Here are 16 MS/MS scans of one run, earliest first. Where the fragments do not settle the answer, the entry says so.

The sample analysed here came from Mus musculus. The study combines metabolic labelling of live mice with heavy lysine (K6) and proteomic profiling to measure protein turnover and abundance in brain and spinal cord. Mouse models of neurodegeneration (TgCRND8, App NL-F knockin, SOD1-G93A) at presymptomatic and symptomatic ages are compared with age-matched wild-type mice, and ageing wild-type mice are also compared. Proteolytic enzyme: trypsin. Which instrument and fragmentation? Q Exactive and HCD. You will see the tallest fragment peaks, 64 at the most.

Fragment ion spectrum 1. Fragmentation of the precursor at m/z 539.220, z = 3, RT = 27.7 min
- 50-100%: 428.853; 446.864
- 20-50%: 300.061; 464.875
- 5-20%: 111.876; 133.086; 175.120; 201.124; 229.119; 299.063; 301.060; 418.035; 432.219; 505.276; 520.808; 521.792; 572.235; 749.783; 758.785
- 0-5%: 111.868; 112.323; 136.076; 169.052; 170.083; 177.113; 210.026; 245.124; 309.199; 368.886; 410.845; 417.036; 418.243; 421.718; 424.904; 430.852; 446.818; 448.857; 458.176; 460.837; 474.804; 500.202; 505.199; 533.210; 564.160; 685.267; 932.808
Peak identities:
- y1 +R, 175.120
- y4 +GVS, 418.243
- y5 +S, 505.276
- y11(2+), 572.235
- b2 +VE, 229.119
- y2-NH3, 245.124
- y13-H2O(2+), 685.267
- a2, 201.124
Plausible peptides: {"VEEDVEAGEDSGVSR and a potassium ion in place of a proton (+37.956 Da), position not fixed by the fragments": "moderate, 75%"}
Precursor neutral mass: 1614.638 Da

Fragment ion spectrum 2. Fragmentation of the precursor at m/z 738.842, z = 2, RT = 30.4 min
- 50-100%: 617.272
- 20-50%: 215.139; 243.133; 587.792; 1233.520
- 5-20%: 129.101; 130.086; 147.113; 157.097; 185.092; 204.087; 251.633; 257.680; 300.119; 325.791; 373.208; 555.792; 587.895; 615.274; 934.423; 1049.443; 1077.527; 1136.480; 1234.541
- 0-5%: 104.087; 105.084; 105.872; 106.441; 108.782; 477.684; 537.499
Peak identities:
- y1 +K, 147.113
- y3 +PE, 373.208
- y9, 934.423
- y10 +D, 1049.443
- y11 +S, 1136.480
- y12 +P, 1233.520
- y12(2+), 617.272
- b2 +LE, 243.133
- y1-H2O, 129.101
- y1-NH3, 130.086
- a2, 215.139
- int PS-CO, 157.097
- int PS, 185.092
- int PSD, 300.119
Plausible peptides: {"LEPSDGGSC[Carbamidomethyl]ISPEK via the M+1 peak": "high, 90%"}
Backbone bonds with an ion: 6 of 13 | Precursor neutral mass: 1475.669 Da (M+1 peak)

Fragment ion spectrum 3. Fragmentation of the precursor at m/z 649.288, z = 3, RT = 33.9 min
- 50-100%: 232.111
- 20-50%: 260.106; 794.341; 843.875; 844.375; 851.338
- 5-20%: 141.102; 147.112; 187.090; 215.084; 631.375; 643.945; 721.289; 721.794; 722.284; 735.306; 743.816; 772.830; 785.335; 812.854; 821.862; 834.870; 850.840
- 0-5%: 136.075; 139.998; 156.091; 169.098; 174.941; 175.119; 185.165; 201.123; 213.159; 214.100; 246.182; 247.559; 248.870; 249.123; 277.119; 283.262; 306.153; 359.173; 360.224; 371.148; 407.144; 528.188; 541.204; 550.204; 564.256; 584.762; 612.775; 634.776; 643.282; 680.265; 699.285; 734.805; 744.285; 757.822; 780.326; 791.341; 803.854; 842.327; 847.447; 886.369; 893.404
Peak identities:
- y1 +K, 147.112
- y2 +V, 246.182
- y3 +N, 360.224
- y6 +ATV, 631.375
- y8 +SE, 847.447
- y14(2+), 743.816
- y15(2+) +T, 794.341
- y16(2+) +V, 843.875
- y17(2+) +V, 893.404
- b2 +C[Carbamidomethyl]V, 260.106
- b3 +V, 359.173
- y13-H2O(2+), 699.285
- y14-H2O(2+), 734.805
- y14-NH3(2+), 735.306
- y15-H2O(2+), 785.335
- y16-H2O(2+), 834.870
- a2, 232.111
- precursor-H2O(3+), 643.282
- int VT, 201.123
- y16(2+) 13C, 844.375
Plausible peptides: {"C[Carbamidomethyl]VVTAEDGTQSEATVNVK with a calcium ion in place of two protons (+37.947 Da) (unlocalised)": "high, 90%"}
Precursor neutral mass: 1944.842 Da

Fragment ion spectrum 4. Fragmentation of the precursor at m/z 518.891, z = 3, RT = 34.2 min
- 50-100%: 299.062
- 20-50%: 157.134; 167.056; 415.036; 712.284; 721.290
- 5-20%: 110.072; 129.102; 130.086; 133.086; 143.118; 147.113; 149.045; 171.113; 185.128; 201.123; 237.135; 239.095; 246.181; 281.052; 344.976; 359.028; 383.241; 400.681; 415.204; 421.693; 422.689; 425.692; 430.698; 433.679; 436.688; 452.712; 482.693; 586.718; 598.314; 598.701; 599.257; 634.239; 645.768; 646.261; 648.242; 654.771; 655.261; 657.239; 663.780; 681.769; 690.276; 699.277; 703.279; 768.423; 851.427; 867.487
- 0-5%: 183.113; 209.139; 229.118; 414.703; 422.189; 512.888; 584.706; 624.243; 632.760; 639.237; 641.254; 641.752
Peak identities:
- y1 +K, 147.113
- y2 +V, 246.181
- y3 +H, 383.241
- y11(2+), 599.257
- y12(2+) +E, 663.780
- y13(2+) +D, 721.290
- b2 +ID, 229.118
- y1-H2O, 129.102
- y1-NH3, 130.086
- y12-H2O(2+), 654.771
- y12-NH3(2+), 655.261
- y13-H2O(2+), 712.284
- a2, 201.123
- precursor-H2O(3+), 512.888
- immonium H, 110.072
Plausible peptides: {"IDESSLTGESDHVK, carrying a calcium ion in place of two protons (+37.947 Da) at an undetermined site": "low, 40%"}
Precursor neutral mass: 1553.651 Da

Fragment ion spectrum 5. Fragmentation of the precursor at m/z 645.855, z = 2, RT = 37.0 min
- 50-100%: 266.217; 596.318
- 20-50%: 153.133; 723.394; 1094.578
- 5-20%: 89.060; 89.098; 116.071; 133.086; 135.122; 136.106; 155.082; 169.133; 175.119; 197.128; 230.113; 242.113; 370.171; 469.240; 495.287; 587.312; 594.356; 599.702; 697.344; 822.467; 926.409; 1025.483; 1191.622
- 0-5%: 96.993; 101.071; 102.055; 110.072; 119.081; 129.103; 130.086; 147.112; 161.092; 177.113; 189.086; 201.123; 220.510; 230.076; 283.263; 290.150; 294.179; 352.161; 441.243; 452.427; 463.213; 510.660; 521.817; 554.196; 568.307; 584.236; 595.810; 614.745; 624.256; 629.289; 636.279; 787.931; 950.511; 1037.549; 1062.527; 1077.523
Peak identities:
- y1 +K[Label:13C(6)], 153.133
- y2 +I, 266.217
- y4 +ND, 495.287
- y5 +V, 594.356
- y6 +E, 723.394
- y7 +V, 822.467
- y8 +Q, 950.511
- y9 +S, 1037.549
- y10 +G, 1094.578
- y11 +P, 1191.622
- y11(2+), 596.318
- b2 +VP, 197.128
- b5 +GSQ, 469.240
- b6 +V, 568.307
- b7 +E, 697.344
- b10 +VND, 1025.483
- y1-H2O, 135.122
- y1-NH3, 136.106
- y11-H2O(2+), 587.312
- a2, 169.133
- a5, 441.243
- int PG, 155.082
- int ND, 230.076
- int PGS, 242.113
- int PGSQ, 370.171
- immonium Q, 101.071
- immonium E, 102.055
Plausible peptides: {"VPGSQVEVNDIK[Label:13C(6)]": "very high, 99%"}
Backbone bonds with an ion: 10 of 11 | Precursor neutral mass: 1289.695 Da

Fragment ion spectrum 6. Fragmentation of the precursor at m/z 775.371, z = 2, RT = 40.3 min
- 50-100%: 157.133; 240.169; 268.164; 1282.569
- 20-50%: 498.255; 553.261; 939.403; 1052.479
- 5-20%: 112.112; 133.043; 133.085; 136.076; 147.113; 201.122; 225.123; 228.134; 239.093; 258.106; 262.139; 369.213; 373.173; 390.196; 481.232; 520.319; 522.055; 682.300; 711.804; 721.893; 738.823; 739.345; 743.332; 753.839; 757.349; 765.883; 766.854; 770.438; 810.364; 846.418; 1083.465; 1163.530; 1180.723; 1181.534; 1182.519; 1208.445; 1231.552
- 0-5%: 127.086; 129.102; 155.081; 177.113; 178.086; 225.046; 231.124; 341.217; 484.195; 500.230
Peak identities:
- y1 +K, 147.113
- y2 +D, 262.139
- y3 +Q, 390.196
- y4 +Y, 553.261
- y5 +E, 682.300
- y6 +Q, 810.364
- y7 +E, 939.403
- y8 +L, 1052.479
- y9 +E, 1181.534
- y10 +T, 1282.569
- b2 +[Delta:H(2)C(2)]-LQ, 268.164
- b3 +T, 369.213
- b4 +E, 498.255
- y1-H2O, 129.102
- y3-NH3, 373.173
- y9-H2O, 1163.530
- b4-NH3, 481.232
- a1, 112.112
- a2, 240.169
- a3, 341.217
- precursor-NH3(2+), 766.854
- int EQ, 258.106
- immonium Y, 136.076
Plausible peptides: {"[Delta:H(2)C(2)]-LQTELEQEYQDK": "high, 85%"}
Backbone bonds with an ion: 10 of 11 | Precursor neutral mass: 1548.727 Da

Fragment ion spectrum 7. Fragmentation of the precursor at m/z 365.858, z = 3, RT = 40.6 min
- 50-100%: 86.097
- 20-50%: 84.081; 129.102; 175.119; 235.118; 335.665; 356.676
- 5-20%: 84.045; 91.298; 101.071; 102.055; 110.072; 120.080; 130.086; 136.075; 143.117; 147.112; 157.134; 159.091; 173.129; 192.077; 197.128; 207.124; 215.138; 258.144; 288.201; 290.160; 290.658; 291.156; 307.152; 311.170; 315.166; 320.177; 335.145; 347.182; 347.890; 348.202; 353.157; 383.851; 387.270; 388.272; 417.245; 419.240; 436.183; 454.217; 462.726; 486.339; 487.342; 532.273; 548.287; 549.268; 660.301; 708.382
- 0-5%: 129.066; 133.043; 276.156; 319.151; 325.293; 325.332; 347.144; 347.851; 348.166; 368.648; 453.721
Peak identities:
- y1 +K, 147.112
- y2 +E, 276.156
- y3 +C[Carbamidomethyl], 436.183
- y4 +L, 549.268
- b2 +[Delta:H(2)C(2)]-AH, 235.118
- b3 +I, 348.202
- b4 +A, 419.240
- y1-H2O, 129.102
- y1-NH3, 130.086
- y2-H2O, 258.144
- y5-NH3, 660.301
- a2, 207.124
- immonium E-H2O, 84.045
- immonium K-NH3, 84.081
- immonium L/I, 86.097
- immonium Q, 101.071
- immonium E, 102.055
- immonium H, 110.072
- immonium C(cam), 133.043
Plausible peptides: {"[Delta:H(2)C(2)]-AHIAQLC[Carbamidomethyl]EK": "high, 85%"}
Backbone bonds with an ion: 7 of 8 | Precursor neutral mass: 1094.552 Da

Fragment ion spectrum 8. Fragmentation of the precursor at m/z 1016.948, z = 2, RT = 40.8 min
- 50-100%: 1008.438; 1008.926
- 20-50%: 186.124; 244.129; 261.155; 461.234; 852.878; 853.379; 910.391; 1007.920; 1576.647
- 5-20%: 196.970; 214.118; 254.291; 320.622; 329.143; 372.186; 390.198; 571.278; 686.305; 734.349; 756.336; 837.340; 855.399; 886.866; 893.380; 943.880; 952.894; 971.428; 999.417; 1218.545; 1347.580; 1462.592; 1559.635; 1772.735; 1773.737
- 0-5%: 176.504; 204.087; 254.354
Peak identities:
- y2 +NK, 261.155
- y3 +E, 390.198
- y4 +A, 461.234
- y6 +C[Carbamidomethyl]I, 734.349
- y10, 1218.545
- y11 +E, 1347.580
- y12 +D, 1462.592
- y13 +N, 1576.647
- y14(2+) +K, 852.878
- y15(2+) +D, 910.391
- b2 +NV, 214.118
- b3 +D, 329.143
- b5 +KN, 571.278
- b6 +D, 686.305
- b15, 1772.735
- b15(2+), 886.866
- b16(2+) +N, 943.880
- y2-NH3, 244.129
- y3-H2O, 372.186
- y13-NH3, 1559.635
- a2, 186.124
- precursor-NH3(2+), 1008.438
- y14(2+) 13C, 853.379
- b15 13C, 1773.737
Plausible peptides: {"NVDKNDEAEYVC[Carbamidomethyl]IAENK with a sodium ion in place of a proton (+21.982 Da) (unlocalised)": "high, 90%"}
Precursor neutral mass: 2031.881 Da

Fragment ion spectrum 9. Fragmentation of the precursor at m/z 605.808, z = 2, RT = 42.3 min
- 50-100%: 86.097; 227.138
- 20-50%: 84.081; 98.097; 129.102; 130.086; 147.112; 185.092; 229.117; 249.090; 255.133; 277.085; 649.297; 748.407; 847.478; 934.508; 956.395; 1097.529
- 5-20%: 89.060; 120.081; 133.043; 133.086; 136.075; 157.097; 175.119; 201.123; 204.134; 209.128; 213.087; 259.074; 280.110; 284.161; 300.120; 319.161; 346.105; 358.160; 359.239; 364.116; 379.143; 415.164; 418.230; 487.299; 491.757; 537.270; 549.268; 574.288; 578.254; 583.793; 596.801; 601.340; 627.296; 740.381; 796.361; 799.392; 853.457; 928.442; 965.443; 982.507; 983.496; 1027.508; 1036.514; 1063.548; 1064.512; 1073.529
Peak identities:
- y1 +K, 147.112
- y5, 627.296
- y6 +I, 740.381
- y7 +L, 853.457
- y8 +E, 982.507
- y8(2+), 491.757
- y9 +D, 1097.529
- y9(2+), 549.268
- b2 +ID, 229.117
- b3 +E, 358.160
- b8, 965.443
- b9 +V, 1064.512
- y1-H2O, 129.102
- y1-NH3, 130.086
- y7-H2O(2+), 418.230
- a2, 201.123
- a9, 1036.514
- precursor-H2O(2+), 596.801
- immonium K-NH3, 84.081
- immonium L/I, 86.097
Plausible peptides: {"IDELIEETVK with a sodium ion in place of a proton (+21.982 Da) (unlocalised)": "high, 90%"}
Precursor neutral mass: 1209.601 Da

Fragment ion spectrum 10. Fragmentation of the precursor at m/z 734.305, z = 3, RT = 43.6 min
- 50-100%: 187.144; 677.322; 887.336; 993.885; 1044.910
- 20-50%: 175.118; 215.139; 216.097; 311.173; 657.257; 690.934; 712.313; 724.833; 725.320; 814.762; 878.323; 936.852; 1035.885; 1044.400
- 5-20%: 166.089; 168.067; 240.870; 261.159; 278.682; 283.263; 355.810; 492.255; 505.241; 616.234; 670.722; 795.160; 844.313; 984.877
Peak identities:
- y2 +NK, 261.159
- y11(2+), 657.257
- y15(2+), 887.336
- y16(2+) +V, 936.852
- y17(2+) +N, 993.885
- y18(2+) +T, 1044.400
- b2 +IT, 215.139
- y15-H2O(2+), 878.323
- y17-H2O(2+), 984.877
- y18-NH3(2+), 1035.885
- b3-H2O, 311.173
- a2, 187.144
- int TN, 216.097
- y18(2+) 13C, 1044.910
Plausible peptides: {"ITNVSEEDSGEYFC[Carbamidomethyl]LASNK, carrying a calcium ion in place of two protons (+37.947 Da) at an undetermined site": "low, 40%"}
Precursor neutral mass: 2199.893 Da

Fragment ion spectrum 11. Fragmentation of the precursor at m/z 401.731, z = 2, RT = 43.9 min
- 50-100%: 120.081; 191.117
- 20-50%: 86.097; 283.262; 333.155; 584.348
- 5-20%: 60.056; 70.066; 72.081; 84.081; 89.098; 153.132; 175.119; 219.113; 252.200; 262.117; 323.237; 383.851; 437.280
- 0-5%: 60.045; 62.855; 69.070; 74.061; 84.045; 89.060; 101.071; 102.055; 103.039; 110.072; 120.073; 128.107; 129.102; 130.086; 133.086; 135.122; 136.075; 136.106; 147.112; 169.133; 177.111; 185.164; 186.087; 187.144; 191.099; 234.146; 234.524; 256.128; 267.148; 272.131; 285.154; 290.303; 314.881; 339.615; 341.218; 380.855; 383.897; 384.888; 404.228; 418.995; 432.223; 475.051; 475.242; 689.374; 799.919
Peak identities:
- y1 +K[Label:13C(6)], 153.132
- y2 +V, 252.200
- y3 +A, 323.237
- y4 +N, 437.280
- y5 +F, 584.348
- b2 +AF, 219.113
- y1-H2O, 135.122
- y1-NH3, 136.106
- a2, 191.117
- int NA, 186.087
- int FN, 262.117
- int NAV, 285.154
- int FNA, 333.155
- int FNAV, 432.223
- immonium V, 72.081
- immonium F, 120.081
Plausible peptides: {"AFFNAVK[Label:13C(6)]": "very high, 99%"}
Backbone bonds with an ion: 5 of 6 | Precursor neutral mass: 801.447 Da

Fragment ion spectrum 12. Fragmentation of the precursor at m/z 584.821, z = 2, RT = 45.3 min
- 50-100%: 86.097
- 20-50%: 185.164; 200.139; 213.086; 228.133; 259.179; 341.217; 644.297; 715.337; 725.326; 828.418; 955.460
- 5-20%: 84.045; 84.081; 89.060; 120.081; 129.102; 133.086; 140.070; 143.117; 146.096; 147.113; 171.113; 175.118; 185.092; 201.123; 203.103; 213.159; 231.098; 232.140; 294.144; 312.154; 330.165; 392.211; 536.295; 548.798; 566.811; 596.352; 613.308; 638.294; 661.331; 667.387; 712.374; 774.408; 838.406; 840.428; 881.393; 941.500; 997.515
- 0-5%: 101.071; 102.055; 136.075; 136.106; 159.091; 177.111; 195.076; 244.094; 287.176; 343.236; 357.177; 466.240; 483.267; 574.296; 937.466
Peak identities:
- y1 +R, 175.118
- y2 +G, 232.140
- y6, 644.297
- y7 +A, 715.337
- y8 +L, 828.418
- y9 +I, 941.500
- b2 +NL, 228.133
- b3 +I, 341.217
- a2, 200.139
- immonium L/I, 86.097
Plausible peptides: {"NLILAPGE[Methyl]DGR": "moderate, 80%", "NLILAPGED[Methyl]GR": "very low, 5%"}
Localization is not certain.
Precursor neutral mass: 1167.627 Da

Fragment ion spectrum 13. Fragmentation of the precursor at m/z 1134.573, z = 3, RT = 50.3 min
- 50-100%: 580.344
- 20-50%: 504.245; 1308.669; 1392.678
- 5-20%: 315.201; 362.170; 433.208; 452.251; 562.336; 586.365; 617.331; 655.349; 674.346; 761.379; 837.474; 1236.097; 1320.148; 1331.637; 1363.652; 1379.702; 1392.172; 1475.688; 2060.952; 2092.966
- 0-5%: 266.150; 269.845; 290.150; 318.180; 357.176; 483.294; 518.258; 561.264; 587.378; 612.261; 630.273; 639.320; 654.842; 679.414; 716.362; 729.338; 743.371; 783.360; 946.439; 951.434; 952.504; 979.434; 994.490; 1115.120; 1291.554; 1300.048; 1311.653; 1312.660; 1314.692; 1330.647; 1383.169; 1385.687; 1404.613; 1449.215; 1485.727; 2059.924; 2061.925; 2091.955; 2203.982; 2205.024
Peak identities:
- y6, 674.346
- y7 +S, 761.379
- y13, 1363.652
- b3 +QEV, 357.176
- b6 +EKE, 743.371
- b24(2+), 1320.148
- y27-NH3(2+), 1449.215
- b24-NH3(2+), 1311.653
Plausible peptides: {"QEVEKELNALQGRVAELEHGSSAYSPPDAFK via the M+2 peak": "low, 60%"}
Precursor neutral mass: 3400.697 Da (M+2 peak)

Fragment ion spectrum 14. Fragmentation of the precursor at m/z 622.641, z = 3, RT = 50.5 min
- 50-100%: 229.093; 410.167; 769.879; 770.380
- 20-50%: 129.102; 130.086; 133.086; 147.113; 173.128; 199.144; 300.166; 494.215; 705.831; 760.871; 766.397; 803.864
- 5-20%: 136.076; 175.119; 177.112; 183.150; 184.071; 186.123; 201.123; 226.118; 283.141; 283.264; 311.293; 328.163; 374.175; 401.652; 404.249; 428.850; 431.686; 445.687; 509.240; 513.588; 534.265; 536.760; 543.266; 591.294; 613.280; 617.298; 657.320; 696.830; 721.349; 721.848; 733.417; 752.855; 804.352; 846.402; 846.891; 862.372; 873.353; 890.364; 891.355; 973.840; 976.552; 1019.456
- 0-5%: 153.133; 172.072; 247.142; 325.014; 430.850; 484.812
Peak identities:
- y1 +K, 147.113
- y4 +SGL, 404.249
- y7 +SQF, 766.397
- y9 +PI, 976.552
- y12(2+) +LD[Cation:Ca]A, 657.320
- y13(2+) +Q, 721.349
- y14(2+) +P, 769.879
- b3 +GGN, 229.093
- b4 +V, 328.163
- b9, 890.364
- y1-H2O, 129.102
- y1-NH3, 130.086
- y14-H2O(2+), 760.871
- b9-NH3, 873.353
- a4, 300.166
- a9, 862.372
- y13(2+) 13C, 721.848
- y14(2+) 13C, 770.380
Plausible peptides: {"GGNVPQLDAPISQFSGLK and a calcium ion in place of two protons (+37.947 Da), position not fixed by the fragments": "low, 40%"}
Precursor neutral mass: 1864.901 Da

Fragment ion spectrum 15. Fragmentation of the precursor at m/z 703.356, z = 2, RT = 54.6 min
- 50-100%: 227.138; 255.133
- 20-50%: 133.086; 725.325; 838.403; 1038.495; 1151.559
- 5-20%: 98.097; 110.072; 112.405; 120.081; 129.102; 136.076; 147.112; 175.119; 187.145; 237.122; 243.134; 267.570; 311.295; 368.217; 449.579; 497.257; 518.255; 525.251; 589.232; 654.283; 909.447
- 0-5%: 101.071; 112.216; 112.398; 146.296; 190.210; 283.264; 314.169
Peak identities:
- y1 +K, 147.112
- y4 +C[Carbamidomethyl]AF, 525.251
- y5 +E, 654.283
- y6 +A, 725.325
- y7 +I, 838.403
- y8 +A, 909.447
- y9 +E, 1038.495
- y10 +I, 1151.559
- b2 +[Delta:H(2)C(2)]-EV, 255.133
- b3 +I, 368.217
- b4 +E, 497.257
- y1-H2O, 129.102
- b2-H2O, 237.122
- a2, 227.138
- int IE, 243.134
- int IEA, 314.169
- immonium F, 120.081
Plausible peptides: {"[Delta:H(2)C(2)]-EVIEAIAEC[Carbamidomethyl]AFK": "high, 85%"}
Backbone bonds with an ion: 8 of 11 | Precursor neutral mass: 1404.697 Da

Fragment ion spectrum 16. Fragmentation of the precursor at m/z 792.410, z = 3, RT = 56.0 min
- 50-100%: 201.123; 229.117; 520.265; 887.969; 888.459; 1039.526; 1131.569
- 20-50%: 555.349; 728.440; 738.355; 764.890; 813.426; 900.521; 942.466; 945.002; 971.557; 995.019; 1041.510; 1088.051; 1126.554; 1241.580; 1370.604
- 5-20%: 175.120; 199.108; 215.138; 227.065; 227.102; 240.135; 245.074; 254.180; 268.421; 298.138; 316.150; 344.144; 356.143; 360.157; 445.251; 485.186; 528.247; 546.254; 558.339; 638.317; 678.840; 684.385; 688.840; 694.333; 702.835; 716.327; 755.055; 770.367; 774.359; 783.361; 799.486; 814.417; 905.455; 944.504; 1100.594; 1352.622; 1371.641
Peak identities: no ion series assigned
Plausible peptides: no confident match
Precursor neutral mass: 2374.208 Da